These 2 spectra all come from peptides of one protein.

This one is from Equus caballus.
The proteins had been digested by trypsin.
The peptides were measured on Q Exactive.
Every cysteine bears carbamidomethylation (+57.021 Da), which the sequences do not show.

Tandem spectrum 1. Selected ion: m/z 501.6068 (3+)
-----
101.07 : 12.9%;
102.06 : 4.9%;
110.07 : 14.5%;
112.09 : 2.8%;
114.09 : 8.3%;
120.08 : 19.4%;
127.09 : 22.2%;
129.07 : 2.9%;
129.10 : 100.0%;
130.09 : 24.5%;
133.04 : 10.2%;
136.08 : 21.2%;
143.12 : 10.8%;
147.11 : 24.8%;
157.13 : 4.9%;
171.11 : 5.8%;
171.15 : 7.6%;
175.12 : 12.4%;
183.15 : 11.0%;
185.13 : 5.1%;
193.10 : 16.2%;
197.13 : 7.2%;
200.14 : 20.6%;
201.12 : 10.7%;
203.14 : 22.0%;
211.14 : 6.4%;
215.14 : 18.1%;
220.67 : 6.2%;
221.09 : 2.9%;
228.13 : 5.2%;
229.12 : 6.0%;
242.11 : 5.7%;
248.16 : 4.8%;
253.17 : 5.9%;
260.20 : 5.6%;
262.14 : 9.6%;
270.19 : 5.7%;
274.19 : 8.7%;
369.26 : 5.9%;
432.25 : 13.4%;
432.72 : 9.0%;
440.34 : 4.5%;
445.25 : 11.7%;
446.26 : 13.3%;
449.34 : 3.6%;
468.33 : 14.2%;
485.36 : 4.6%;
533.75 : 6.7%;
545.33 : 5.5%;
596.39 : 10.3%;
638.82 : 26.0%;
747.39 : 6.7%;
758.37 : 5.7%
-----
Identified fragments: imm Q 101.07, imm R-17 112.09, b2-17^2+ 127.09, y1-18 129.10, y1-17 130.09, imm C(cam) 133.04, y1 147.11, b2-17 253.17, y2 262.14, b2 270.19, b3 369.26, y4 432.25, a4 440.34, b4 468.33, y5 545.33, b5 596.39, y7 747.39
Proposed peptides:
#1 LRVVQCSDLGLDK | confident, 99%

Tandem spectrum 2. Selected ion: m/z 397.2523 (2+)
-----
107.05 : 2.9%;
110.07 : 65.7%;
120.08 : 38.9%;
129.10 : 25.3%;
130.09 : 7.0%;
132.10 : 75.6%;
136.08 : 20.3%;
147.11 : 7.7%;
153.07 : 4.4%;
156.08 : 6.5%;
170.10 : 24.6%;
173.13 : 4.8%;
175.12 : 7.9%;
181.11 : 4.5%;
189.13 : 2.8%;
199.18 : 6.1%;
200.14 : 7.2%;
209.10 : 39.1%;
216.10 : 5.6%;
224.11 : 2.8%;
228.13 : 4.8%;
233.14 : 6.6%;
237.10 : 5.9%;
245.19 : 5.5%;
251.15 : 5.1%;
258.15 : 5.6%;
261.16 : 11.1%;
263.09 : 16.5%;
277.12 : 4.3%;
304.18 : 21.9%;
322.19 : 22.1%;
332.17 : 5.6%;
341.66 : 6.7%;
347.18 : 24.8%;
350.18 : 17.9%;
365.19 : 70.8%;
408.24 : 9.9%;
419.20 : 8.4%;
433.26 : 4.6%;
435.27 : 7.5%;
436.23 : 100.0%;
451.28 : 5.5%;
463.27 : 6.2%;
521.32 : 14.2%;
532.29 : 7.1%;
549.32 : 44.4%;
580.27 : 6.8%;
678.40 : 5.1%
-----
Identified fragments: imm H 110.07, y1 132.10, internal-HA-28 181.11, a2 200.14, internal-HA 209.10, b2 228.13, y2 245.19, internal-LH 251.15, internal-LHA 322.19, b3-18 347.18, b3 365.19, a4 408.24, b4-17 419.20, internal-LHAL 435.27, b4 436.23, a5 521.32, b5-17 532.29, b5 549.32
Proposed peptides:
#1 NLHALIL | fairly confident, 95%

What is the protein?
Decorin (DCN, O46542).

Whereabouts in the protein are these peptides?
LRVVQCSDLGLDK (63-75), NLHALIL (107-113).

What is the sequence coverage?
6% (20 of 360 residues).